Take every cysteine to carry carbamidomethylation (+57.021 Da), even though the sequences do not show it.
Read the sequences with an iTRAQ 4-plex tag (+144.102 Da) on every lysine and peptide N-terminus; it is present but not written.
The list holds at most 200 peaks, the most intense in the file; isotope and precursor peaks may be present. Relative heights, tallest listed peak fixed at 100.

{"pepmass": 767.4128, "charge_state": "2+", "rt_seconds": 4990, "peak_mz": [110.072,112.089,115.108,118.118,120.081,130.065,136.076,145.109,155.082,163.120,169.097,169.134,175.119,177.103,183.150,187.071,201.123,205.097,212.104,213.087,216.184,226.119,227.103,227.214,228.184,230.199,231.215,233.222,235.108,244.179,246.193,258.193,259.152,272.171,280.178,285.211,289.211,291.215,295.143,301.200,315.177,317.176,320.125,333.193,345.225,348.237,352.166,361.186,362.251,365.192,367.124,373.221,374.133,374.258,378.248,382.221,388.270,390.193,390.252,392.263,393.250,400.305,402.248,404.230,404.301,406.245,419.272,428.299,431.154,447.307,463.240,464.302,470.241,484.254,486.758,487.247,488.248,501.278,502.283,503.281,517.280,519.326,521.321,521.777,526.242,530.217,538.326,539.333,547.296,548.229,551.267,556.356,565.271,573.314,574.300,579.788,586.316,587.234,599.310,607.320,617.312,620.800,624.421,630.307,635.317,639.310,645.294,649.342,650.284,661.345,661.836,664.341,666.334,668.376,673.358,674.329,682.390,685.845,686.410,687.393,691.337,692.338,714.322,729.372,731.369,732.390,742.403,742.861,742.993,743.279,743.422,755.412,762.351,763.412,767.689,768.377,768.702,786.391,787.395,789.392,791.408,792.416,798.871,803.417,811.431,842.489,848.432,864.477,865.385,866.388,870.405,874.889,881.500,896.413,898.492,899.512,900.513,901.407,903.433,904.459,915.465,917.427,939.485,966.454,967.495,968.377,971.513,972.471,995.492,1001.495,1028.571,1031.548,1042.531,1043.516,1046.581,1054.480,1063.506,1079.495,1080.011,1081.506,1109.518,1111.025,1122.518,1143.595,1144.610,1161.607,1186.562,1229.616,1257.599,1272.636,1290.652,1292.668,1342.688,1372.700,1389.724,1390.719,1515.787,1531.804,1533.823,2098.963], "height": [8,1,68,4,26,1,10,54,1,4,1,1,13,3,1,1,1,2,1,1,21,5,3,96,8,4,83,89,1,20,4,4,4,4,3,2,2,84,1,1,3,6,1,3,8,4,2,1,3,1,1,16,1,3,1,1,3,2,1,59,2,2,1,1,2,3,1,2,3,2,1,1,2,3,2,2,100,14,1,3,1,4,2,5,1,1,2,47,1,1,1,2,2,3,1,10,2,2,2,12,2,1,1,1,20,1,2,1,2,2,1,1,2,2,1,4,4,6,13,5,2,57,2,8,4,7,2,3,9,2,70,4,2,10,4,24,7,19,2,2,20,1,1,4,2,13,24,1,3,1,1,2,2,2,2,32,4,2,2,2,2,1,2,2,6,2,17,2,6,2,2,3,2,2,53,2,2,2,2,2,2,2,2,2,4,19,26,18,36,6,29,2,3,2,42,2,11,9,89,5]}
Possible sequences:
1. VEDFGVGFFTK (confident)
PTMs: only the fixed ones | Explained intensity: 53% | Cleavages seen: 10 of 10 | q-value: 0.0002
Ions assigned: 115.108 = reporter, 120.081 = Imm-F, 145.109 = intact tag, 177.103 = int FG-28, 205.097 = int FG, 216.184 = a1, 244.179 = b1, 291.215 = y1, 295.143 = int FF, 320.125 = int DFG, 345.225 = a2, 352.166 = int GFF, 361.186 = int FGVG, 373.221 = b2, 392.263 = y2, 470.241 = b3-18, 488.248 = b3, 521.321 = y3-18, 539.333 = y3, 607.320 = a4, 617.312 = b4-18, 635.317 = b4, 664.341 = a5, 674.329 = b5-18, 692.338 = b5, 743.422 = y5, 763.412 = a6, 791.408 = b6, 792.416 = b6 isotope, 842.489 = y6, 848.432 = b7, 881.500 = y7-18, 899.512 = y7, 900.513 = y7 isotope, 995.492 = b8, 1028.571 = y8-18, 1046.581 = y8, 1143.595 = y9-18, 1161.607 = y9, 1272.636 = y10-18, 1290.652 = y10, 1533.823 = precursor

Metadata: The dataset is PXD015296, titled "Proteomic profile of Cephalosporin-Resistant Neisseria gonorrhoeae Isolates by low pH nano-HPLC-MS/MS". Biological source: Neisseria gonorrhoeae. Cells grown 20 h on GC agar, lysed in urea/SDS with sonication, reduced, alkylated, acetone-precipitated, trypsin-digested, iTRAQ 4plex labelled and pooled; high-pH RP fractionation into 12 fractions; nano-LC C18 on Q Exactive. Peptides were generated by digestion with trypsin. Data were collected on Q Exactive.